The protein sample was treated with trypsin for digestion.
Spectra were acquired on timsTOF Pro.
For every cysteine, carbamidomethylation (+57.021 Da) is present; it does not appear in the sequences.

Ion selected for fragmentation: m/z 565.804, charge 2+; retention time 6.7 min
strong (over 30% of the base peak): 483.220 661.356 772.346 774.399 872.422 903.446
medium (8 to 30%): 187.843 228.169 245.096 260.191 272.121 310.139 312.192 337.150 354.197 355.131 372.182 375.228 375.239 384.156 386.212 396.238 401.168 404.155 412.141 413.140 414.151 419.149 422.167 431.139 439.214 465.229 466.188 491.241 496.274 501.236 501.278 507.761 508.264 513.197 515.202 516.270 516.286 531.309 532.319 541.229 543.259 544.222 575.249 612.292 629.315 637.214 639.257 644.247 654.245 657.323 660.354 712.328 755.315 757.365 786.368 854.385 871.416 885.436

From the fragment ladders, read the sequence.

At charge 2+, a precursor m/z of 565.804 gives a neutral mass of 1129.593 Da.

y series, reading in from the C-terminus, initial value water plus a proton (19.018):
y 375.228: +356.210 = residues left unassigned
y 531.309: +156.081 = tentatively G + V, order unknown
y 660.354: +129.045 = E
y 774.399: +114.045 = N
y 903.446: +129.047 = E
Remaining mass between the last y ion and MH+: 227.15 = tentatively A + R, or K + V, order unknown

b ladder, starting at 1.007 for a proton, read from the N-terminus:
b2 228.169: +227.162 = tentatively K + V, order unknown
b 657.323: +429.154 = residues left unassigned
b 871.416: +214.093 = tentatively D + V, order unknown
What is left from the last b ion to MH+ less water: 241.17 = tentatively K + L/I, order unknown

Given the precursor mass, the b ion at 657.323 and the y ion at 531.309 break bonds that are 57.02 apart: G
Given the precursor mass, the b ion at 657.323 and the y ion at 375.228 break bonds that are 99.06 apart: V
Given the precursor mass, the b ion at 871.416 and the y ion at 375.228 break bonds that are 115.04 apart: D

Together the steps give [gap 227.162]ENEGVD[gap 241.17], with each open stretch written as its mass.

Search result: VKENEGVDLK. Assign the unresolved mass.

Gap 227.162 -> VK (227.163)
Gap 241.17 -> LK (241.179)
Calculated mass 1129.598 Da; observed 1129.593 Da.

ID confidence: secure
Fragment ions: y3+ = 375.23, y5+ = 531.31, y6+ = 660.35, y7+ = 774.40, y8+ = 903.45, y9++ = 516.27, b2+ = 228.17, b6+ = 657.32, b8+ = 871.42, y7-NH3+ = 757.37, y8-H2O+ = 885.44, y9-NH3++ = 507.76, b8-NH3+ = 854.39, internal-EGVD = 401.17